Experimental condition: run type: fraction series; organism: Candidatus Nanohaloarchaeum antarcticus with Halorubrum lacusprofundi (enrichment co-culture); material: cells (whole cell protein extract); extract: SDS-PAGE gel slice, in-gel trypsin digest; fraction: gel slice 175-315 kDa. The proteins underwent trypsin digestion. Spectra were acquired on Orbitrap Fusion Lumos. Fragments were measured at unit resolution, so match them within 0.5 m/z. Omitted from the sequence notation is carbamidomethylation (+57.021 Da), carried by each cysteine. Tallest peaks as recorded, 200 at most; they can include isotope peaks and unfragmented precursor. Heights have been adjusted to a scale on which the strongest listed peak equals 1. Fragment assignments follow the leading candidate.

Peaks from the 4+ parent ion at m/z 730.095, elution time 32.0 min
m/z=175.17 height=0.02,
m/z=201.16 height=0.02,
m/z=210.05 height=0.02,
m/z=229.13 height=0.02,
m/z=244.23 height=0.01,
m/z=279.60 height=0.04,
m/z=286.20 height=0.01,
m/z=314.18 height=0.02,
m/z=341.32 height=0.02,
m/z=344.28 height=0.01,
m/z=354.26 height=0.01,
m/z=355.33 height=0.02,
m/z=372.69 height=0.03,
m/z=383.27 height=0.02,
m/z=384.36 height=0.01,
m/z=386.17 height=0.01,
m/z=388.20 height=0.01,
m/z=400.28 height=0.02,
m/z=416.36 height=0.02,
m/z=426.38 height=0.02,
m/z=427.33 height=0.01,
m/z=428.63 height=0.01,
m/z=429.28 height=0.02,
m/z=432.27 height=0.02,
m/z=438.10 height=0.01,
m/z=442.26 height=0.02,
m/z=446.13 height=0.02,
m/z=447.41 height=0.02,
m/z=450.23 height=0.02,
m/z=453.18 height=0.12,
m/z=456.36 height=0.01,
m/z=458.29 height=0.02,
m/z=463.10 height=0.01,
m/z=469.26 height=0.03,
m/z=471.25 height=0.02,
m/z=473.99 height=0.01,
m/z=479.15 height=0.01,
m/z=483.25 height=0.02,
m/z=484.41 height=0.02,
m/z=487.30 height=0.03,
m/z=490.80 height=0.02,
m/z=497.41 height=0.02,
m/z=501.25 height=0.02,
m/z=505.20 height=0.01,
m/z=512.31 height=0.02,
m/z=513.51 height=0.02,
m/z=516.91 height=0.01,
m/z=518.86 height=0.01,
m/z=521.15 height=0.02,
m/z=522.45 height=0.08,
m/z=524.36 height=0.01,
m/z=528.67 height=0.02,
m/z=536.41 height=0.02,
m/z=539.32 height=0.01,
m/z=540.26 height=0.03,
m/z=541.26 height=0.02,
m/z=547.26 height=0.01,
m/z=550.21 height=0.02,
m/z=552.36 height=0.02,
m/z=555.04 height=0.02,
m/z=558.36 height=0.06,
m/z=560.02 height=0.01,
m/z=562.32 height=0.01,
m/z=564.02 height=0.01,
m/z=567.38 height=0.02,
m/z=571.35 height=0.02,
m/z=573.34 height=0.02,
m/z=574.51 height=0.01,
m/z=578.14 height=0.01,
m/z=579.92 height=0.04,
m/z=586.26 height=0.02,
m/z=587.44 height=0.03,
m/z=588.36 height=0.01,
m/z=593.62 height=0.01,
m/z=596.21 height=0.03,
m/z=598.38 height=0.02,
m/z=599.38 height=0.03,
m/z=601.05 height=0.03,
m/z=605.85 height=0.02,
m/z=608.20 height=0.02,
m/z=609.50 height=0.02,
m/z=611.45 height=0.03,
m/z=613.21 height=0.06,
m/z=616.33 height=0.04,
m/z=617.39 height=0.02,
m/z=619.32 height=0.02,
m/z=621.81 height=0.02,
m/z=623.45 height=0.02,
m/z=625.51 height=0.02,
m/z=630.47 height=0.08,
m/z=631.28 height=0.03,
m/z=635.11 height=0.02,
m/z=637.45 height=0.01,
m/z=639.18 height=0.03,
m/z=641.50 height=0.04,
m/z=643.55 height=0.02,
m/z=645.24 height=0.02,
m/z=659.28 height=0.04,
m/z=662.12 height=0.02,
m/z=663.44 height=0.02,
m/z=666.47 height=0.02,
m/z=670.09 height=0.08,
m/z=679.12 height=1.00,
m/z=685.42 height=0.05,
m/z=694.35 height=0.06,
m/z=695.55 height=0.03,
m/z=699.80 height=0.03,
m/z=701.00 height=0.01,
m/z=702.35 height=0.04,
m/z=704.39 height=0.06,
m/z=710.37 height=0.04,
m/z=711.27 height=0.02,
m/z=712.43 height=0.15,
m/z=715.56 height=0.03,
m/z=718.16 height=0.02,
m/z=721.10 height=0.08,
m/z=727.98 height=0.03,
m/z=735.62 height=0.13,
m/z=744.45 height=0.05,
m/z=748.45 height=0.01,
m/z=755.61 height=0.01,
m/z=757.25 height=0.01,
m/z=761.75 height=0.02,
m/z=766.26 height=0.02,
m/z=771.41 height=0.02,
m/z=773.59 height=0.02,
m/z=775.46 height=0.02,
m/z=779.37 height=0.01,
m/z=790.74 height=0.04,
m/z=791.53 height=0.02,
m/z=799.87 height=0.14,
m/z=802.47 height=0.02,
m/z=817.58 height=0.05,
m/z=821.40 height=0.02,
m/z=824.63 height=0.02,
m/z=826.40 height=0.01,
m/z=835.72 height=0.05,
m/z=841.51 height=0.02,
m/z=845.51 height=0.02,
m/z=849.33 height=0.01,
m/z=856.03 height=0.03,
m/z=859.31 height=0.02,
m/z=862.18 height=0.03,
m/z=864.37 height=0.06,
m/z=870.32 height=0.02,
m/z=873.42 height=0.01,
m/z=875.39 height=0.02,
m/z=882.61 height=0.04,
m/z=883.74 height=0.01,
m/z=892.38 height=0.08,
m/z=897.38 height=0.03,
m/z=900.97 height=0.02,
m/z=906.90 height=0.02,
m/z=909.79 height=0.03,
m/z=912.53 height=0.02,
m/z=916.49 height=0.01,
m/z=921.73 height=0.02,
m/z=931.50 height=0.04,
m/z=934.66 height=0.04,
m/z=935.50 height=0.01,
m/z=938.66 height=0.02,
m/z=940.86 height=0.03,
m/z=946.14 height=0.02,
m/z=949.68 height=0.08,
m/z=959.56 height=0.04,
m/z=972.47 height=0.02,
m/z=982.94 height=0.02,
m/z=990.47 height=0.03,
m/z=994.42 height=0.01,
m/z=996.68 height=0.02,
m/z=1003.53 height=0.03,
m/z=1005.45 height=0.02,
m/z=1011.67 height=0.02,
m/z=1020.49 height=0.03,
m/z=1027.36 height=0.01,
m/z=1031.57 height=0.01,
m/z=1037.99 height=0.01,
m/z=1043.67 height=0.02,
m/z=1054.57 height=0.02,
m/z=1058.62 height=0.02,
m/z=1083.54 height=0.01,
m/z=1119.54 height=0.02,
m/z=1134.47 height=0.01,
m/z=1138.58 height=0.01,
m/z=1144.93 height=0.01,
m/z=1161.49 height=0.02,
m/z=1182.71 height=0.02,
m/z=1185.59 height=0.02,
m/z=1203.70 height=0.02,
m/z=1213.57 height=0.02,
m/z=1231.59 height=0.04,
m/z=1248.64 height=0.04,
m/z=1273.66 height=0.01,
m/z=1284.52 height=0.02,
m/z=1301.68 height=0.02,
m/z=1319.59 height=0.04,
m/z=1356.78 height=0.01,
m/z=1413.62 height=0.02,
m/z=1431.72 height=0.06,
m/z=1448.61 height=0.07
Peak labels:
| m/z | ion |
|---|---|
| 450.23 | b5 |
| 558.36 | y4 |
| 613.21 | b6 |
| 679.12 | y12(2+) |
| 735.62 | y13(2+) |
| 744.45 | y6 |
| 799.87 | y14(2+) |
| 892.38 | y17(2+) |
| 949.68 | y18(2+) |
| 1020.49 | b9 |
| 1319.59 | b13 |
| 1448.61 | b14 |
Candidate sequences: {"TGSGFYDYENGGAEIPTDAIDADVRKR": "99%"}
Theoretical neutral mass: 2916.3526 Da
Explained intensity: 28%
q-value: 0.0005
Order taken from the database: T1-F5, D7-E9, G11-A13, P16-D21, A22-D23, V24-R27